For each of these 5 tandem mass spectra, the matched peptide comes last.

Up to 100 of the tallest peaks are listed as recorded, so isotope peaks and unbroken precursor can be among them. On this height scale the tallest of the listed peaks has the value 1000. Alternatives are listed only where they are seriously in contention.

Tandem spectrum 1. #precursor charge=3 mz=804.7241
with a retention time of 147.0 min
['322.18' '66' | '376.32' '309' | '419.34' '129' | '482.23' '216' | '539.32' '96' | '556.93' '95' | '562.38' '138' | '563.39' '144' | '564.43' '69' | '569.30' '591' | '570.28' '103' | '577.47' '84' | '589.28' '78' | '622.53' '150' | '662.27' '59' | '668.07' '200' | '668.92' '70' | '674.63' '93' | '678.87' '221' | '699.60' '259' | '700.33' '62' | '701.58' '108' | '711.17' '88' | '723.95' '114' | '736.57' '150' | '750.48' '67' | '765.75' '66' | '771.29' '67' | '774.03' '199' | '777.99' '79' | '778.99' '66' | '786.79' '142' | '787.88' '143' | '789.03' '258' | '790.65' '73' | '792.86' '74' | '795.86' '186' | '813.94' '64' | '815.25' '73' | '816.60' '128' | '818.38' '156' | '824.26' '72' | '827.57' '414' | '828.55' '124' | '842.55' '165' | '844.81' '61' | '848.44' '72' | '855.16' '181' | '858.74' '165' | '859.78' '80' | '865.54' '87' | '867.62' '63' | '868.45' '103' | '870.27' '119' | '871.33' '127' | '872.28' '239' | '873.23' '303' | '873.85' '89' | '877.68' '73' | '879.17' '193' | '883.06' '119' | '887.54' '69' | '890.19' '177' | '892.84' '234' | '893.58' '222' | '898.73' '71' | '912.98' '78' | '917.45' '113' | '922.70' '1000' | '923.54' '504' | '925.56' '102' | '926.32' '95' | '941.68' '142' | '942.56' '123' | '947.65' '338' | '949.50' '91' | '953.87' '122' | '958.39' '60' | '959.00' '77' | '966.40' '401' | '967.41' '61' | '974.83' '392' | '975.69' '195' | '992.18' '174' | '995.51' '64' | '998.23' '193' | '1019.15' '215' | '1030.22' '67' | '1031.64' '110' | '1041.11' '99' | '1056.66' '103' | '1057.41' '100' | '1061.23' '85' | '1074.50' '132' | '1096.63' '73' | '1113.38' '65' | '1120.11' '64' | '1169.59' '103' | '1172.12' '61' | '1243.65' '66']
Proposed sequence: [+229.1629]-GSQPADVDLMIDC[+57.0215]LVSC[+57.0215]FR
Conf.: good
Close rivals: none found
Chemical formula: C99[13C]4H167N26[15N]O33S3; Matched intensity: 25%; Backbone bonds with an ion: 9 of 18; Taxon: Homo sapiens
Assignments: 322.18 y2+ | 482.23 y3+ | 569.30 y4+ | 1056.66 y8+ | 1169.59 y9+ | 556.93 b9++ | 1243.65 b10+ | 622.53 b10++ | 678.87 b11++ | 736.57 b12++ | 816.60 b13++ | 873.23 b14++ | 922.70 b15++ | 966.40 b16++ | 570.28 y4+ isotope

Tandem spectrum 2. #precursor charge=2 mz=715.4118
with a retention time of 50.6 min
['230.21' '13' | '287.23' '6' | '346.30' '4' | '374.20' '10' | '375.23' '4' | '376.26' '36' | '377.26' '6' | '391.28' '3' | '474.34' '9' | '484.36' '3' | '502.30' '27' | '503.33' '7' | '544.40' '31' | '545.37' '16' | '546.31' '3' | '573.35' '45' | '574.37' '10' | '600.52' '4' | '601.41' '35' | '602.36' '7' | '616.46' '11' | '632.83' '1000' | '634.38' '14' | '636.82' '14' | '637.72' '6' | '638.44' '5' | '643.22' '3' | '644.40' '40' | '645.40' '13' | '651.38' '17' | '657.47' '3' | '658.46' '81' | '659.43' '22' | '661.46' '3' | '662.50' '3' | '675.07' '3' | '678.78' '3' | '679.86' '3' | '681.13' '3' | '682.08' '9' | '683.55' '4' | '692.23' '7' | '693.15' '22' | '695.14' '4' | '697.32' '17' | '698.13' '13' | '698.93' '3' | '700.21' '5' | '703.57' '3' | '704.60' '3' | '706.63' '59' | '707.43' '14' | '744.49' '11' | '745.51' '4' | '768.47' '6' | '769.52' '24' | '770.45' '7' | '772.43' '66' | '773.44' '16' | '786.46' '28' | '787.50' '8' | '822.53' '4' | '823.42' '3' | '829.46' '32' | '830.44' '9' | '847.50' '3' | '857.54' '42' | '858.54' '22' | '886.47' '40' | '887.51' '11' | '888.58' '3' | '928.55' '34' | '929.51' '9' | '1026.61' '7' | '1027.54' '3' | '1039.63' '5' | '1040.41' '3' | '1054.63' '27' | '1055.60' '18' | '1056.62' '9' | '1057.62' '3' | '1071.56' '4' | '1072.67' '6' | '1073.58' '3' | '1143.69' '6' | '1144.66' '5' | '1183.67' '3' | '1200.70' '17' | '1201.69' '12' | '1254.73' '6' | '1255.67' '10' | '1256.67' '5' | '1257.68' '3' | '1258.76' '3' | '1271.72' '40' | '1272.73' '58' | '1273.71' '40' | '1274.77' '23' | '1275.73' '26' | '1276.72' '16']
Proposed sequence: [+229.1629]-GSQAAQGGPAK[+229.1629]
Conf.: firm
Close rivals: none found
Chemical formula: C55[13C]8H106N16[15N]2O19; Matched intensity: 32%; Backbone bonds with an ion: 7 of 10; Taxon: Homo sapiens
Assignments: 376.26 y1+ | 544.40 y3+ | 601.41 y4+ | 658.46 y5+ | 786.46 y6+ | 857.54 y7+ | 928.55 y8+ | 502.30 b3+ | 573.35 b4+ | 644.40 b5+ | 772.43 b6+ | 829.46 b7+ | 886.47 b8+ | 1054.63 b10+ | 769.52 y6-NH3+ | 706.63 p-H2O++ | 377.26 y1+ isotope | 503.33 b3+ isotope | 574.37 b4+ isotope | 602.36 y4+ isotope | 645.40 b5+ isotope | 659.43 y5+ isotope | 770.45 y6-NH3+ isotope | 773.44 b6+ isotope | 787.50 y6+ isotope | 830.44 b7+ isotope | 887.51 b8+ isotope | 929.51 y8+ isotope | 1055.60 b10+ isotope

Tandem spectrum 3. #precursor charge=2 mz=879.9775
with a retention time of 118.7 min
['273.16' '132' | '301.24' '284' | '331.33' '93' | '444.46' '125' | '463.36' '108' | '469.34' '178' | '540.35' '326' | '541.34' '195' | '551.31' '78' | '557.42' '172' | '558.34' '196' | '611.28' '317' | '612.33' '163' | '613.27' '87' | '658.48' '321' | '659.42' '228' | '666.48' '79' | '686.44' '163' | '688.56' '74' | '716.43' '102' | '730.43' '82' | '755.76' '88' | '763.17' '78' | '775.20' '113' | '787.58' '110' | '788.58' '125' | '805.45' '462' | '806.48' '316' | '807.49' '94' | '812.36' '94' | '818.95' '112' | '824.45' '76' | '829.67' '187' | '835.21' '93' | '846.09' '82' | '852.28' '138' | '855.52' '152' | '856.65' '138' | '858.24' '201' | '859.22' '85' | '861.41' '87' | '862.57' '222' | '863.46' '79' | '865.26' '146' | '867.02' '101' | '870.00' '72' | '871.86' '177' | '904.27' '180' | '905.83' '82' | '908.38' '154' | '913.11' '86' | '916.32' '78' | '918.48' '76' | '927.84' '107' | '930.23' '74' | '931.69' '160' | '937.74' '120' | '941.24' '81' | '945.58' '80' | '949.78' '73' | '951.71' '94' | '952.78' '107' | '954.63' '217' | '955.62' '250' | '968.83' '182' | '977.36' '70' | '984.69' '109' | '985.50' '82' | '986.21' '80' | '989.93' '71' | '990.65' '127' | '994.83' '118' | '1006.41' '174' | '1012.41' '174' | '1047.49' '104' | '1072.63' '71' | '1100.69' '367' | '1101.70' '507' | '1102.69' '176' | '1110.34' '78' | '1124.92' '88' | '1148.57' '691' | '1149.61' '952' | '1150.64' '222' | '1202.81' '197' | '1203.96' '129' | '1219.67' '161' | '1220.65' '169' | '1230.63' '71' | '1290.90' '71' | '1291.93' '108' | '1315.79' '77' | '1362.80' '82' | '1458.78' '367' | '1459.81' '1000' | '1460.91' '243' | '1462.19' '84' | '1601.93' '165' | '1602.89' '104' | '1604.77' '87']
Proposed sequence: [+229.1629]-APAAAPFVPFSGGGQR
Conf.: good
Close rivals: none found
Chemical formula: C78[13C]4H124N21[15N]O21; Matched intensity: 21%; Backbone bonds with an ion: 6 of 15; Taxon: Homo sapiens
Assignments: 805.45 y8+ | 1148.57 y11+ | 1219.67 y12+ | 1458.78 y15+ | 301.24 b1+ | 469.34 b3+ | 540.35 b4+ | 611.28 b5+ | 855.52 b7+ | 954.63 b8+ | 273.16 a1+ | 612.33 b5+ isotope

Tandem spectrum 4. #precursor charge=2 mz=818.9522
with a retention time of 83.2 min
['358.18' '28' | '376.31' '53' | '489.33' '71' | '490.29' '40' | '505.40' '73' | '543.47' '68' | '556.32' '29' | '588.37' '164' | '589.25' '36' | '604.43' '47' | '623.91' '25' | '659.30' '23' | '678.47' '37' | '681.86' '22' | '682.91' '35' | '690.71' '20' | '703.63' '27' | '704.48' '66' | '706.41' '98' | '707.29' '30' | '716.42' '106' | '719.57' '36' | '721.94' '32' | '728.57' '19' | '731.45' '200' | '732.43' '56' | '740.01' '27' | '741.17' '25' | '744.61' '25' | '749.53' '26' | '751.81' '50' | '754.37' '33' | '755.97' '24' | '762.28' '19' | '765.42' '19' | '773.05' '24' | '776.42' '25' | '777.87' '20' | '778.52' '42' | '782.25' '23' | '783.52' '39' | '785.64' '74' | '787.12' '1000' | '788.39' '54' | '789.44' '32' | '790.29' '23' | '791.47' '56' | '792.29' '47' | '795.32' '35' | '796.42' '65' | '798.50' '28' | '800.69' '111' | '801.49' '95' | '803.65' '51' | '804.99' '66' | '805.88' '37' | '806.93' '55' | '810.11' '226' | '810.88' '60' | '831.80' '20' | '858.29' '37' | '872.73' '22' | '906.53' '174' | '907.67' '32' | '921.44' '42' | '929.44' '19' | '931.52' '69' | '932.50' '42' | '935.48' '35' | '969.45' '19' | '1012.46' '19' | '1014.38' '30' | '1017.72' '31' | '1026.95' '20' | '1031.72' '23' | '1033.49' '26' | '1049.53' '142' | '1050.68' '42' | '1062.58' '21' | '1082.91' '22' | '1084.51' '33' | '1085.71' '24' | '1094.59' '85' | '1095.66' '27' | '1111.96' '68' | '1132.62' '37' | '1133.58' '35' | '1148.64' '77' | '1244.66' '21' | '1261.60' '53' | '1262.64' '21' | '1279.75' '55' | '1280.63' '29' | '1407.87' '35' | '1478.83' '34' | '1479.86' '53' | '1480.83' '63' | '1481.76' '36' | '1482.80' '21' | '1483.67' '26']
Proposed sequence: [+229.1629]-QGQYLSPEEK[+229.1629]
Conf.: good
Close rivals: none found
Chemical formula: C67[13C]8H119N15[15N]2O23; Matched intensity: 26%; Backbone bonds with an ion: 6 of 9; Taxon: Homo sapiens
Assignments: 376.31 y1+ | 505.40 y2+ | 731.45 y4+ | 931.52 y6+ | 1094.59 y7+ | 1279.75 y9+ | 358.18 b1+ | 543.47 b3+ | 706.41 b4+ | 906.53 b6+ | 1132.62 b8+ | 1244.66 b9-NH3+ | 678.47 a4+ | 791.47 a5+ | 810.11 p-H2O++ | 707.29 b4+ isotope | 732.43 y4+ isotope | 907.67 b6+ isotope | 932.50 y6+ isotope | 1095.66 y7+ isotope | 1280.63 y9+ isotope

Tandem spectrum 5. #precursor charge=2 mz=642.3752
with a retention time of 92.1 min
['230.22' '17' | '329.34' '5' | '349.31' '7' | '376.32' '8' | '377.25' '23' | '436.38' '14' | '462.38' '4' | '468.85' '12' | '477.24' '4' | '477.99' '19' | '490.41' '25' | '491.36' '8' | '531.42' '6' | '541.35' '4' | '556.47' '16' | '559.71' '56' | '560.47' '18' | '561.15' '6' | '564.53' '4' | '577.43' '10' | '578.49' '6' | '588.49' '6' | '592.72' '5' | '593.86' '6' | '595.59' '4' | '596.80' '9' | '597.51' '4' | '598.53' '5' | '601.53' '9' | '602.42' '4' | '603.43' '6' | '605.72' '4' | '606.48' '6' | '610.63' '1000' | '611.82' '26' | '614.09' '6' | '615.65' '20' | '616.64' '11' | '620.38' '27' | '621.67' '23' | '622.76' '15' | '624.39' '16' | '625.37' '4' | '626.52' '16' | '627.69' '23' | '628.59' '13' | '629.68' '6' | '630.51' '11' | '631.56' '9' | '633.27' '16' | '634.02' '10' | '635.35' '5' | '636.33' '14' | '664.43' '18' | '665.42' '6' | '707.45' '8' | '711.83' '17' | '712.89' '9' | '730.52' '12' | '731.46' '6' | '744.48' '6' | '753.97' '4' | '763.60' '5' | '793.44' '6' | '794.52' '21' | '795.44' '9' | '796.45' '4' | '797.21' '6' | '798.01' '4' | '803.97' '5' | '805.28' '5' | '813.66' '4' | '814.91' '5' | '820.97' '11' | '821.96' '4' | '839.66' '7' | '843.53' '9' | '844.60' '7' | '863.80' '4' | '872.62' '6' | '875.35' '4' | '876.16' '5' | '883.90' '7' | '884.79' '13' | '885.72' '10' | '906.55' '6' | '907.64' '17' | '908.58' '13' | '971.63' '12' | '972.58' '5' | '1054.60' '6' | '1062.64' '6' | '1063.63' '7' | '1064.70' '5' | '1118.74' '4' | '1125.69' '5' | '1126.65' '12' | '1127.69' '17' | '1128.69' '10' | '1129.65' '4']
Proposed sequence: [+229.1629]-FISSPM[+15.9949]K[+229.1629]
Conf.: good
Close rivals: none found
Chemical formula: C53[13C]8H100N10[15N]2O15S; Matched intensity: 6%; Backbone bonds with an ion: 3 of 6; Taxon: Homo sapiens
Assignments: 620.38 y3+ | 794.52 y5+ | 377.25 b1+ | 490.41 b2+ | 491.36 b2+ isotope | 795.44 y5+ isotope

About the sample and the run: The sample was obtained from Homo sapiens. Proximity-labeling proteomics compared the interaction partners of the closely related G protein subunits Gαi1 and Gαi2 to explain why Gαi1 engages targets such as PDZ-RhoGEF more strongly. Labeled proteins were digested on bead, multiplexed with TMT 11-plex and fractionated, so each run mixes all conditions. Digested with trypsin. Acquired on Orbitrap Fusion with CID. Fragment tolerance: 0.5 m/z.